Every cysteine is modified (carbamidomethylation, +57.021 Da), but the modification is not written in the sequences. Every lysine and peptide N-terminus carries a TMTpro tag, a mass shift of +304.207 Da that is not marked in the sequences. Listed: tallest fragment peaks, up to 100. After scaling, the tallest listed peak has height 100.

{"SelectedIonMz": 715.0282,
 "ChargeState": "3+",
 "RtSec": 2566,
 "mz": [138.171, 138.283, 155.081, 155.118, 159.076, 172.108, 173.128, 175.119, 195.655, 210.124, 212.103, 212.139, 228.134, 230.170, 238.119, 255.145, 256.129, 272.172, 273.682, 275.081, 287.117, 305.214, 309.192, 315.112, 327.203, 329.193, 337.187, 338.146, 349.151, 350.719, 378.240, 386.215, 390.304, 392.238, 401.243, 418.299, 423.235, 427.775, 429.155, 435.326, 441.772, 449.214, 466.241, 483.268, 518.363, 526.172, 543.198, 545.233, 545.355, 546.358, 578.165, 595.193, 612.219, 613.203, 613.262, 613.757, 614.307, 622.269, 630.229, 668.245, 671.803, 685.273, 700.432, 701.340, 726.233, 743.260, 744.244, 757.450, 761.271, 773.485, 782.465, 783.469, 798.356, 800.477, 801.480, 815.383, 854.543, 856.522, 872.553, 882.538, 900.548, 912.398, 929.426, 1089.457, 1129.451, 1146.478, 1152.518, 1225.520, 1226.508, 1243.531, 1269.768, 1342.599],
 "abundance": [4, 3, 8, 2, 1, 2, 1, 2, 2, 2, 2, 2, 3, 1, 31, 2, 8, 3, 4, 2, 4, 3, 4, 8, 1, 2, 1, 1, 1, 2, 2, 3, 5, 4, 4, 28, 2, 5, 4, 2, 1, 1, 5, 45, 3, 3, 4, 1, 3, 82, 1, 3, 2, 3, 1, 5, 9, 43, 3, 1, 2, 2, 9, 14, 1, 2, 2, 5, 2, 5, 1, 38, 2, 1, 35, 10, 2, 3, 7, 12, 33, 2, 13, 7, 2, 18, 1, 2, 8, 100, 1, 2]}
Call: IQPGTVPGCNNSMPGGPR [very strong, 99%]
Modifications: only the fixed ones
Intensity explained: 86%
Bond coverage: 16 of 17
Stretches of unproven order: P3-G4
Assigned peaks: y12 = 1243.531; b2 = 546.358; y5 = 483.268; y12++ = 622.269; b5-H2O = 783.469; b5 = 801.480; b6 = 900.548; PGT-H2O internal = 238.119; b1 = 418.299; y11 = 1146.478; y7 = 701.340; y9 = 929.426; b6-H2O = 882.538; y8 = 815.383; y6 = 614.307; b4 = 700.432; y12-NH3 = 1226.508; PG internal = 155.081; PGC internal = 315.112; PGT internal = 256.129; a6 = 872.553; y10 = 1089.457; y5-NH3 = 466.241; y12-NH3++ = 613.757; a1 = 390.304; a5 = 773.485; PGCN internal = 429.155; PGCNN internal = 543.198; PGCNNS internal = 630.229; a2 = 518.363; y4 = 386.215; cleaved tag = 305.214; y2 = 272.172; y2-NH3 = 255.145; y3 = 329.193; PGG internal = 212.103; y13++ = 671.803; y8-NH3 = 798.356; y9-NH3 = 912.398; y11-NH3 = 1129.451; y1 = 175.119; y12-H2O = 1225.520; y13 = 1342.599; CN internal = 275.081; y12-H2O++ = 613.262; y10++ = 545.233; GT internal = 159.076

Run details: The sample material stems from Mus musculus. The sample: extract: streptavidin-enriched biotinylated proteins; fraction: fraction 9. For digestion, trypsin was used. Peptides were fragmented with HCD.